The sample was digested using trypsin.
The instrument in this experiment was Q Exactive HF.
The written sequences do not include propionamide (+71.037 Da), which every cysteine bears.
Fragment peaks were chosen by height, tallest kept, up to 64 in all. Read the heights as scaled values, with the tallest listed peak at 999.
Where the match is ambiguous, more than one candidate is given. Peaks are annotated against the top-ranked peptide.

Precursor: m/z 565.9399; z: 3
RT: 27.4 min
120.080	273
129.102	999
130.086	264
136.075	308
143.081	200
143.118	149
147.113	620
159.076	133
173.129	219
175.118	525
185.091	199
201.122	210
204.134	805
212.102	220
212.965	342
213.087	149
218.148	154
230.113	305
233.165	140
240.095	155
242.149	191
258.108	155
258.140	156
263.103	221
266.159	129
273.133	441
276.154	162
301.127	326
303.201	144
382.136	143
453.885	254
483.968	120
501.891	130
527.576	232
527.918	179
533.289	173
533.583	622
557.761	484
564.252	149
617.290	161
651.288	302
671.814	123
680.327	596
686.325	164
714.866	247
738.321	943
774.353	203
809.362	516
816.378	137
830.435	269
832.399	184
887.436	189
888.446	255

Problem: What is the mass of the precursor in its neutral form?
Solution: 1694.798 Da, obtained as 3 × (m/z − 1.00728).

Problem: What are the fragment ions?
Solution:
y1	147.113
y2	276.154
y5	564.252
y6	651.288
y7	738.321
y8	809.362
b2	143.081
b3	230.113
b8	774.353
b9	887.436
y1-H2O	129.102
y1-NH3	130.086
y2-H2O	258.140
b3-H2O	212.102

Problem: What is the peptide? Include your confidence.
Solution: AASLETSNLASSSNSEK 99%